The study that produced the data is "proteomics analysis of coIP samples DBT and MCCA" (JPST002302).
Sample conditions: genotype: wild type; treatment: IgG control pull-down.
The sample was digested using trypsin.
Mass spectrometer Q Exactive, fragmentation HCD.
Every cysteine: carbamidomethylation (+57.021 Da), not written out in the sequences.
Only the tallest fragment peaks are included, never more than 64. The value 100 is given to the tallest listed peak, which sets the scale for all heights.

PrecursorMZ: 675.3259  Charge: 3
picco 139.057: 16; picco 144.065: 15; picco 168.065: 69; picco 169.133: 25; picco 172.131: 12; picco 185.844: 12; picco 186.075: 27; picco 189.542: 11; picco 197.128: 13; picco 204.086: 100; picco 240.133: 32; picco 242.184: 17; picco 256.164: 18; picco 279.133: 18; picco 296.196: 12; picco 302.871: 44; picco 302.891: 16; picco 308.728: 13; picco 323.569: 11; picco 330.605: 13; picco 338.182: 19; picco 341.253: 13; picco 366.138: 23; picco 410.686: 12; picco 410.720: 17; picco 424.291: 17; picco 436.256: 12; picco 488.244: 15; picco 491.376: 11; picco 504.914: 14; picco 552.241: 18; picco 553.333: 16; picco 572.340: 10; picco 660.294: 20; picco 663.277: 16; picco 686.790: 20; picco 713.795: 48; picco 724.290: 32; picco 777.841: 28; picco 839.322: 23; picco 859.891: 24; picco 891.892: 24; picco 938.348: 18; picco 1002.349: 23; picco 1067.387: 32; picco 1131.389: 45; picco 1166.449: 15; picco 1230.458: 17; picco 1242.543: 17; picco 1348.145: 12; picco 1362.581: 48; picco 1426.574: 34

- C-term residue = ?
  Arginine (R)

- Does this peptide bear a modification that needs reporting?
  Yes. To report: dioxidation on M10 and oxidation on M15.

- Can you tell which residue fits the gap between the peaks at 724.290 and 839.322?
  The difference is 115.032, which corresponds to aspartate (D), residue mass 115.027.

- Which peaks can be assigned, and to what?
  1362.581: y12-CH4SO+
713.795: y12++
1131.389: y9+
1426.574: y12+
724.290: y6+
1067.387: y9-CH4SO+
777.841: y13++
891.892: y15++
859.891: y15-CH4SO++
1002.349: y8+
839.322: y7+
660.294: y6-CH4SO+
552.241: y4+
938.348: y8-CH4SO+
424.291: internal-KPVV
242.184: b2+
1230.458: y10+
488.244: y4-CH4SO+
341.253: b3+
296.196: internal-PVV

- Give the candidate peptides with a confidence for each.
  IKVEKPVVEM(+31.99)DGDEM(+15.99)TR (90%)

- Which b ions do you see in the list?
  b2 and b3.